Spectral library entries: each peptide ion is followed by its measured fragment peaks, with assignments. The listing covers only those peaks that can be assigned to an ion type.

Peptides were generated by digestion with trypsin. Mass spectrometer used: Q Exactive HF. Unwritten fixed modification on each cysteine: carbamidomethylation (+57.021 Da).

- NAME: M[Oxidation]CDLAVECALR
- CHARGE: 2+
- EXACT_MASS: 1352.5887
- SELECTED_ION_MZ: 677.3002
M/Z	height	Ion
175.118	378	y1
300.155	30	internal DLA
308.071	382	b2
359.099	64	b3-CH4SO
423.098	524	b3
519.267	212	y4
536.180	126	b4
607.220	69	b5
648.309	559	y5
747.377	705	y6
818.414	1000	y7
931.496	345	y8
1046.524	535	y9
1206.553	70	y10
//
Certainty: 0.99